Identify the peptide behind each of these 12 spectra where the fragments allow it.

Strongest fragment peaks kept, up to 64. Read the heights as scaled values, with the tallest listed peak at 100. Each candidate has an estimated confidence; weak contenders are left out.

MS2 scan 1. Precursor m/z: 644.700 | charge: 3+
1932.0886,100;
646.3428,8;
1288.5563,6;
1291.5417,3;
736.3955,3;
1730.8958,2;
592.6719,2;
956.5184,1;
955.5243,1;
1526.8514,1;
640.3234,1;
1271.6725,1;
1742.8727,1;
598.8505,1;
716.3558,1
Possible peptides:
1. GVIHK[hydroxyisobutyryl]DLKPENILVDR: 0.35
Peak annotations: y14^3+ = 592.6719, y10^2+ = 598.8505, b6 = 736.3955, y8 = 955.5243, b13-17 = 1526.8514, prec = 1932.0886

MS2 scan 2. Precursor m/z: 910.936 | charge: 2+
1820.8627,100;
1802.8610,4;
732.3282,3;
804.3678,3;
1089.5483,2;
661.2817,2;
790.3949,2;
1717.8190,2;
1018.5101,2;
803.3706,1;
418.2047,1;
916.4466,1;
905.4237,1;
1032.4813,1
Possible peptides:
1. IGFEEK[hydroxyisobutyryl]DIAANEENR: 0.35
Peak annotations: y3 = 418.2047, y5 = 661.2817, y6 = 732.3282, b6 = 790.3949, y7 = 803.3706, b7 = 905.4237, y8 = 916.4466, b8 = 1018.5101, b9 = 1089.5483, prec = 1820.8627

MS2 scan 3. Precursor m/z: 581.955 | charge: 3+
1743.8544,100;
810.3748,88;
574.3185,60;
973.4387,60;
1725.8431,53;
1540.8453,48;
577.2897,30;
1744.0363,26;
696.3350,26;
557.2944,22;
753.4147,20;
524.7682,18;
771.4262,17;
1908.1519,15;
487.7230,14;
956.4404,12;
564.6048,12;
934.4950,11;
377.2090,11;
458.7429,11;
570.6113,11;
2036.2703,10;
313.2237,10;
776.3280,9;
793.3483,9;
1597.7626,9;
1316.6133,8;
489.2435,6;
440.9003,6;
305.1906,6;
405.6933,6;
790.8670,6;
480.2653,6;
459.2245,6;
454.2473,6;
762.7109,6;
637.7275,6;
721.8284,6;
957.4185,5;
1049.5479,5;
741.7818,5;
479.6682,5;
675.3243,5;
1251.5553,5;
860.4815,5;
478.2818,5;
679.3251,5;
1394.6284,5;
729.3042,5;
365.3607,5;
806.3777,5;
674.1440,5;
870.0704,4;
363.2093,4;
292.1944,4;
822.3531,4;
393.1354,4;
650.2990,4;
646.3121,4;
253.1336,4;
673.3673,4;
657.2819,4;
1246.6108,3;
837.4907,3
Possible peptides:
1. KIADEK[hydroxyisobutyryl]YNDTFWK: 0.90
Modified residues: hydroxyisobutyrylation on K6; Monoisotopic mass: 1742.8516 Da; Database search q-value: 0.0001; Protein: Endoplasmin (Hsp90b1, P08113); Taxon: Mus musculus
Peak annotations: b3 = 313.2237, b6-18^2+ = 377.2090, y6^2+ = 405.6933, b7-18^2+ = 458.7429, y3 = 480.2653, b8^2+ = 524.7682, b5 = 557.2944, y9-17^2+ = 650.2990, y5 = 696.3350, b6-18 = 753.4147, b6 = 771.4262, b12-17^2+ = 790.8670, y6-17 = 793.3483, y6 = 810.3748, b7 = 934.4950, y7 = 973.4387, b10-18 = 1246.6108, y9 = 1316.6133, b11-17 = 1394.6284, b12 = 1597.7626, prec = 1743.8544

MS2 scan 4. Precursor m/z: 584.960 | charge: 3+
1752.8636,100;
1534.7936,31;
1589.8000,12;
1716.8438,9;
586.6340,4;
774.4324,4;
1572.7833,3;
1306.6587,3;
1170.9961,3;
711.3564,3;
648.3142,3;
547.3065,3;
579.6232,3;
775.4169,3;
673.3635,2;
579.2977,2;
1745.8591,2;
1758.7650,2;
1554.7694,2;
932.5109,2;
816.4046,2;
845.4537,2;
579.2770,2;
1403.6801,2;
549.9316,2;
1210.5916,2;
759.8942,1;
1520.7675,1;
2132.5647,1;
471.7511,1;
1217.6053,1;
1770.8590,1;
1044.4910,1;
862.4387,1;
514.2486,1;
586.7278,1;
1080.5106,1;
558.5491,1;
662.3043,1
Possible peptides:
1. W[Dioxidation]IDIHNPATNEVVGR: 0.40
Peak annotations: y9^2+ = 471.7511, prec-17^3+ = 579.2770, b11^2+ = 662.3043, y6 = 673.3635, y13^2+ = 711.3564, y8 = 845.4537, b9 = 1080.5106, y13-18 = 1403.6801, y14 = 1534.7936, prec = 1752.8636

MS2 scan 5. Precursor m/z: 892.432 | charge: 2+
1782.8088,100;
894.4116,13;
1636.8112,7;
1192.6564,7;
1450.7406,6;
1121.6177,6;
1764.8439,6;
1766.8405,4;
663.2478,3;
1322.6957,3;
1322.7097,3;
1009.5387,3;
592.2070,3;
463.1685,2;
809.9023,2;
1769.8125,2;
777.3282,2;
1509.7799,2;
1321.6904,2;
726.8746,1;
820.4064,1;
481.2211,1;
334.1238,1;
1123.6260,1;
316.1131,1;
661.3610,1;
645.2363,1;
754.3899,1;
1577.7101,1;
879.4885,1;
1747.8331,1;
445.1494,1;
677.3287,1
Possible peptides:
1. VVVHK[hydroxyisobutyryl]ETELAEEGEE: 0.90
Modified residues: hydroxyisobutyrylation on K5; Monoisotopic mass: 1782.8523 Da; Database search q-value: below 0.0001; Protein: Band 4.1-like protein 2 (Epb41l2, O70318); Taxon: Mus musculus
Peak annotations: y3-18 = 316.1131, y3 = 334.1238, y4-18 = 445.1494, y4 = 463.1685, y5 = 592.2070, y6-18 = 645.2363, b11^2+ = 661.3610, y6 = 663.2478, b13^2+ = 754.3899, b14-18^2+ = 809.9023, b7 = 879.4885, b9 = 1121.6177, b10 = 1192.6564, b11 = 1321.6904, b12 = 1450.7406, b14 = 1636.8112

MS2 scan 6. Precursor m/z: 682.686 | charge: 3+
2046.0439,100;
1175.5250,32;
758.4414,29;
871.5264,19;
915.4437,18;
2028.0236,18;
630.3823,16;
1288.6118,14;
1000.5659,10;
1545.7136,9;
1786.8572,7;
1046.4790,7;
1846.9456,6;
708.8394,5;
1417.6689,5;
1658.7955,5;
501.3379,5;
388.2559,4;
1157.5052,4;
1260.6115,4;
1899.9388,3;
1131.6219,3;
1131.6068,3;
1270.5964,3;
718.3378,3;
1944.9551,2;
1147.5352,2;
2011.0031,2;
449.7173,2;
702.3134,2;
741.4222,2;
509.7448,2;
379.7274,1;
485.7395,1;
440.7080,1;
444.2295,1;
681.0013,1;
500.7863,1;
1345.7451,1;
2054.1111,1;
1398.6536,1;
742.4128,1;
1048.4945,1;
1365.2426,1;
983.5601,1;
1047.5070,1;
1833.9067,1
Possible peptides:
1. AQKDEEK[hydroxyisobutyryl]MEIQEIQLK: 0.85
Modified residues: hydroxyisobutyrylation on K7; Monoisotopic mass: 2045.0351 Da; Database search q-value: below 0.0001; Protein: Tropomyosin alpha-1 chain (Tpm1, P58771); Taxon: Mus musculus
Peak annotations: y6^2+ = 379.7274, y3 = 388.2559, y8^2+ = 500.7863, y4 = 501.3379, y5 = 630.3823, b11^2+ = 708.8394, y6-17 = 741.4222, y6 = 758.4414, y7 = 871.5264, b7 = 915.4437, y8 = 1000.5659, b8 = 1046.4790, y9 = 1131.6068, a9 = 1147.5352, b9-18 = 1157.5052, b9 = 1175.5250, a10 = 1260.6115, b10-18 = 1270.5964, b10 = 1288.6118, y10 = 1345.7451, b11-18 = 1398.6536, b12 = 1545.7136, b13 = 1658.7955, b14 = 1786.8572, y14 = 1846.9456, b15 = 1899.9388, prec = 2046.0439

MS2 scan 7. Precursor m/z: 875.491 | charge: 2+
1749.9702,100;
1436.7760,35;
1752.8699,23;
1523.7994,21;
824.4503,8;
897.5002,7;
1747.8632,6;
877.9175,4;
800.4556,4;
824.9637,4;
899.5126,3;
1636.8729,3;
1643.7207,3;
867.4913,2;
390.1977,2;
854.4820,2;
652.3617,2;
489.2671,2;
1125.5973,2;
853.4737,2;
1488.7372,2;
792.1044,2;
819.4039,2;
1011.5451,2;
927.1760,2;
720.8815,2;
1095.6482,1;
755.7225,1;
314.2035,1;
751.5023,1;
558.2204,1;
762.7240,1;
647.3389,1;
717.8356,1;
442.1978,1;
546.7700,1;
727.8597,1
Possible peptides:
1. IISPK[hydroxyisobutyryl]NNPPTIVQDK: 0.90
Modified residues: hydroxyisobutyrylation on K5; Monoisotopic mass: 1748.9672 Da; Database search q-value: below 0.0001; Protein: TOM1-like protein 2 (Tom1l2, Q5SRX1); Taxon: Mus musculus
Peak annotations: b3 = 314.2035, y3 = 390.1977, y4 = 489.2671, y7 = 800.4556, b7 = 853.4737, y8 = 897.5002, y9 = 1011.5451, y10 = 1125.5973, y12 = 1436.7760, y13 = 1523.7994, y14 = 1636.8729, prec = 1749.9702

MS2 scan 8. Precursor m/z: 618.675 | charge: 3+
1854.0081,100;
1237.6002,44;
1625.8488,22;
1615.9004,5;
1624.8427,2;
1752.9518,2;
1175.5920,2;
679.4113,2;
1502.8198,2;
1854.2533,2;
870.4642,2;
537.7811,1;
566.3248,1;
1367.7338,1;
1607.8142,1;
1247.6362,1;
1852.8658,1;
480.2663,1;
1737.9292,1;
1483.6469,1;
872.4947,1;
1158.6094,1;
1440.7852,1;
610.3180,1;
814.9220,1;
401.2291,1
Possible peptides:
1. THLK[hydroxyisobutyryl]ITDSAGHILYAK: 0.40
Peak annotations: y7^2+ = 401.2291, y9^2+ = 480.2663, y10^2+ = 537.7811, b4 = 566.3248, b5 = 679.4113, y8 = 872.4947, y11 = 1175.5920, b11 = 1247.6362, y13 = 1502.8198, y14 = 1615.9004, y15 = 1752.9518, prec = 1854.0081

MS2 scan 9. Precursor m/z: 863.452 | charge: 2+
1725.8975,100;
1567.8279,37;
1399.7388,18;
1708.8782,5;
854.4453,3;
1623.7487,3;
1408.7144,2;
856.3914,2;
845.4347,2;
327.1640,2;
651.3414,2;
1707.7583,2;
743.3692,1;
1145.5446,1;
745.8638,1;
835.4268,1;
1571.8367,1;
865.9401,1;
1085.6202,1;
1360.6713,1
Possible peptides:
1. GTPAPNIDK[hydroxyisobutyryl]TELVER: 0.30
Peak annotations: b4 = 327.1640, b7 = 651.3414, prec-18^2+ = 854.4453, y11 = 1399.7388, y13 = 1567.8279, prec = 1725.8975

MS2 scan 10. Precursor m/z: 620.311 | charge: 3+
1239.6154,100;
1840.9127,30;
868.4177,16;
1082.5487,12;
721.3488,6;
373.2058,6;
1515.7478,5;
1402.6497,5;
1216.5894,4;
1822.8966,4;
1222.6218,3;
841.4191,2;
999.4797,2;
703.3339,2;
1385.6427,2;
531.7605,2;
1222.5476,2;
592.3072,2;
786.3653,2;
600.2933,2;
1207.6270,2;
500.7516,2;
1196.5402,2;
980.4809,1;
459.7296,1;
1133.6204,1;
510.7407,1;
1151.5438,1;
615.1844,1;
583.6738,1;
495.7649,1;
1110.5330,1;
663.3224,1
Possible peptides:
1. EK[hydroxyisobutyryl]IWHHTFYNELR: 0.40
Peak annotations: b7-18^2+ = 500.7516, b11^2+ = 786.3653, y6 = 841.4191, y9 = 1216.5894, y10-17 = 1385.6427, y10 = 1402.6497, y11 = 1515.7478

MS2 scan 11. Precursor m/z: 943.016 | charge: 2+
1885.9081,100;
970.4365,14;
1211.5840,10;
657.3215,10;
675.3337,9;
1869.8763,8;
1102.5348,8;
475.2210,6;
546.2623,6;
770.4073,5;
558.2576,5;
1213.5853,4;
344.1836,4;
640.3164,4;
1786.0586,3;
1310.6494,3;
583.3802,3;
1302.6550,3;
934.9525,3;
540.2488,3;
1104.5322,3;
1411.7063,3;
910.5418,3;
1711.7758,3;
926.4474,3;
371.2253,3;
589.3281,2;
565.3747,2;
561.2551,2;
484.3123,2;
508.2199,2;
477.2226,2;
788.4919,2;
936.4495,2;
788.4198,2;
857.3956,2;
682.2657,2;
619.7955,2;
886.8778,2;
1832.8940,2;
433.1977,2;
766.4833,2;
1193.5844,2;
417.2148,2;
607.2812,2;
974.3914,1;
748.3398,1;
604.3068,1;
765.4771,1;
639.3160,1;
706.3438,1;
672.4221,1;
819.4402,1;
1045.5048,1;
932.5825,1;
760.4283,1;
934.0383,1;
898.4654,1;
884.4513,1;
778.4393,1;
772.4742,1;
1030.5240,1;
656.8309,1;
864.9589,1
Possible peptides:
1. GVK[hydroxyisobutyryl]LVSIGAEEIVDGNAK: 0.40
Peak annotations: b3 = 371.2253, b4 = 484.3123, b5-18 = 565.3747, b5 = 583.3802, b7-18 = 765.4771, b7-17 = 766.4833, y16^2+ = 864.9589, y10 = 1045.5048, y11 = 1102.5348, y13 = 1302.6550

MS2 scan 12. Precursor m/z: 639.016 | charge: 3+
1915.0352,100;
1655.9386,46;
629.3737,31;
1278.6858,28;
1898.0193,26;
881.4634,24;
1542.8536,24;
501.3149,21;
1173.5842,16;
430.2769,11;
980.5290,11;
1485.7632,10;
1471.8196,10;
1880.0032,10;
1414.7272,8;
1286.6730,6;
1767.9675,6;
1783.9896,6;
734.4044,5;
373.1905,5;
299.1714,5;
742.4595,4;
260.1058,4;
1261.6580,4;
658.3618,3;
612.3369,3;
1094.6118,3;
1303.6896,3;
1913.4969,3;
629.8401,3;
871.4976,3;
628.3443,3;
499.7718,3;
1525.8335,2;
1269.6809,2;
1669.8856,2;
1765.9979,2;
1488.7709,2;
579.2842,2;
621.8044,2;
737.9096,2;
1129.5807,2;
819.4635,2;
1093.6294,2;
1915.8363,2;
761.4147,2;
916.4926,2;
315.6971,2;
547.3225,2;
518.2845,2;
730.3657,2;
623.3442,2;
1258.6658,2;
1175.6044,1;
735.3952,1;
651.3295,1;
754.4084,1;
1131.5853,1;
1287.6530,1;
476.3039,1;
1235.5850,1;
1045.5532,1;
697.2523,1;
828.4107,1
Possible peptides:
1. MQLAK[hydroxyisobutyryl]KEEELQAALAR: 0.80
2. MQLAKK[hydroxyisobutyryl]EEELQAALAR: 0.05
Too few site-determining ions to place the modification firmly.
Peak annotations (first sequence): b2 = 260.1058, b3 = 373.1905, y4 = 430.2769, y5 = 501.3149, y6 = 629.3737, b5 = 658.3618, y7 = 742.4595, y14-18^2+ = 819.4635, y8 = 871.4976, y10 = 1129.5807, b9 = 1173.5842, a10 = 1258.6658, b10 = 1286.6730, b11 = 1414.7272, y12 = 1471.8196, b12 = 1485.7632, y13-17 = 1525.8335, y13 = 1542.8536, y14 = 1655.9386, b14 = 1669.8856, y15-18 = 1765.9979, y15 = 1783.9896, prec = 1915.0352

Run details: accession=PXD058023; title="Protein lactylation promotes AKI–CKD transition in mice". Source species: Mus musculus. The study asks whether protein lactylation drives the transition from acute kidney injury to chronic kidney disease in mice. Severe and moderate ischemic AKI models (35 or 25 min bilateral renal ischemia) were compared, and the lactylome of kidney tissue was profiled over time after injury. The proteins had been digested by trypsin. Instrument used: timsTOF Pro. The software merged each recognised isotope cluster into one peak at charge 1.